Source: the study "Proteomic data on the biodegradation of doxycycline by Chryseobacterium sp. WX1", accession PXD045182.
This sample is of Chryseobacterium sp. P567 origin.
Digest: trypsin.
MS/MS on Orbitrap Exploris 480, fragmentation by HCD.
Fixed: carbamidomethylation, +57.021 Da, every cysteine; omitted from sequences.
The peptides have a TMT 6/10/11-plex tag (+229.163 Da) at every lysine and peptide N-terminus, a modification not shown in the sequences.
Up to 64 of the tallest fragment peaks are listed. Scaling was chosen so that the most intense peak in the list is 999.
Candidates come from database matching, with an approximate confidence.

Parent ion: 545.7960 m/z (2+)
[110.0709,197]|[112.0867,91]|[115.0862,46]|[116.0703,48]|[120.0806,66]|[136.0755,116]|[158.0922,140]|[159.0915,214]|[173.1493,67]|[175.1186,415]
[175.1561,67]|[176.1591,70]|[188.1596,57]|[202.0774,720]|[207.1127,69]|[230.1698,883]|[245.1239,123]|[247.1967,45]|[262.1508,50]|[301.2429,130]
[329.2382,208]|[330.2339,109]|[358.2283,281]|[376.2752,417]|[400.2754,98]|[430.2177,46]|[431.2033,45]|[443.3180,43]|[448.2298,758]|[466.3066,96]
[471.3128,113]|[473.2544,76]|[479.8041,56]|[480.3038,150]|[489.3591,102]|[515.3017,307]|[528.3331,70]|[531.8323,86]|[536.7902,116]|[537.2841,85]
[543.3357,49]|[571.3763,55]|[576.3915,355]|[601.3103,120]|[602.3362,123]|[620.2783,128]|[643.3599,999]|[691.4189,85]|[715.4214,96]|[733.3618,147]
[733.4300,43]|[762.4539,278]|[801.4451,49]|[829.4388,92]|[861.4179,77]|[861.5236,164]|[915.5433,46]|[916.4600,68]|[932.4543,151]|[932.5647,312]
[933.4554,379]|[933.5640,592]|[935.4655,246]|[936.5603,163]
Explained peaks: [(175.1186, "y1"), (262.1508, "y2"), (448.2298, "y3"), (620.2783, "y5"), (733.3618, "y6"), (358.2283, "b1"), (471.3128, "b2"), (528.3331, "b3"), (643.3599, "b4"), (829.4388, "b5"), (158.0922, "y1-NH3"), (245.1239, "y2-NH3"), (430.2177, "y3-H2O"), (431.2033, "y3-NH3"), (330.2339, "a1"), (443.3180, "a2"), (801.4451, "a5"), (536.7902, "parent-H2O²⁺"), (537.2841, "parent-NH3²⁺"), (112.0867, "R-NH3 immonium"), (159.0915, "W immonium"), (230.1698, "tag ion")]
Sequence: QIGDWSR
Confidence in the match: 99%
Modifications: only the fixed ones | Theoretical neutral mass: 1089.5770 Da | Mass error: +0.4 ppm | Backbone bonds with an ion: 6 of 6 | Source protein: L-arabinose isomerase (araA, A0A411DT30) | Observed mass: 1089.577 Da